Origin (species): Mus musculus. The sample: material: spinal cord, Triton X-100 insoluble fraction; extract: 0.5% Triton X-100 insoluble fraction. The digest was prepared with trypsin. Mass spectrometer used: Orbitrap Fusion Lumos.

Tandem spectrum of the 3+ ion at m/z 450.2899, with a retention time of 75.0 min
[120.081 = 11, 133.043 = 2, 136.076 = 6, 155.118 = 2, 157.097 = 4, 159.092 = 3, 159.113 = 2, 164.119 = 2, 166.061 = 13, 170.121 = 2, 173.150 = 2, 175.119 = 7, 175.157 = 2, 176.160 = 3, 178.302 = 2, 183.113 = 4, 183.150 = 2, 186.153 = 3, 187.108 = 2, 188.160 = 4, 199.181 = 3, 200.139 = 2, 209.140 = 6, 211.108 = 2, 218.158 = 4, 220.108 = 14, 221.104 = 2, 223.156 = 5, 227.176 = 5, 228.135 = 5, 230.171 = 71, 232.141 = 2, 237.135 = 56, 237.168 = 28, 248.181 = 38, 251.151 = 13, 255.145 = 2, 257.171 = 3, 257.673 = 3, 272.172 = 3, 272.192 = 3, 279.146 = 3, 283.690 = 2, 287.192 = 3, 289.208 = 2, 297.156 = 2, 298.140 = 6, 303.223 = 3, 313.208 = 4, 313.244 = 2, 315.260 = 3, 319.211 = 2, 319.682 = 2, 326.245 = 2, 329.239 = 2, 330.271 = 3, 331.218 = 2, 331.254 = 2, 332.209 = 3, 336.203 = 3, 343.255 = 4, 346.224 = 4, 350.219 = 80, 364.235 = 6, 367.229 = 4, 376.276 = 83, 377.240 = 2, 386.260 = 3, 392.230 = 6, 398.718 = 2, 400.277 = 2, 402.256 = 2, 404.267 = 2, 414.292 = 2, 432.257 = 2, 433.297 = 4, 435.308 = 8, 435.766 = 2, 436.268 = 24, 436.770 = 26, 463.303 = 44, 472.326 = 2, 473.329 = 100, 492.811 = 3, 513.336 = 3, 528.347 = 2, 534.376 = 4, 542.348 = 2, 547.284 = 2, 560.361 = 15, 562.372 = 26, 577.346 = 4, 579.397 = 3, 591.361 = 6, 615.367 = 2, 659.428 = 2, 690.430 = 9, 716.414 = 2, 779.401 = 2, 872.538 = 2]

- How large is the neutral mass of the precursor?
  1347.848 Da, found by subtracting 1.00728 from the m/z and multiplying the difference by 3.

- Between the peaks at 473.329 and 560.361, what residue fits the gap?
  Here the gap is 87.032, a match for serine (S) with its residue mass of 87.032.

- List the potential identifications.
  VHLIVQVSPK(+229.16), 99%

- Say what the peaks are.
    159.11 internal VS-CO
  187.11 internal VS
  199.18 internal LI-CO
  200.14 internal VQ-CO
  209.14 a2
  223.16 internal HL-CO
  227.18 internal LI
  228.14 internal VQ
  230.17 whole tag
  237.14 b2
  237.17 y2^2
  251.15 internal HL
  272.17 y3-NH3^2
  326.25 internal LIV
  332.21 b3-H2O
  350.22 b3
  364.24 internal HLI
  376.28 y1
  435.31 a4
  463.30 b4
  473.33 y2
  534.38 a5
  542.35 y3-H2O
  560.36 y3
  562.37 b5
  659.43 y4
  690.43 b6

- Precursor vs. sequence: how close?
  Calc. m/z 450.2886, error +2.8 ppm.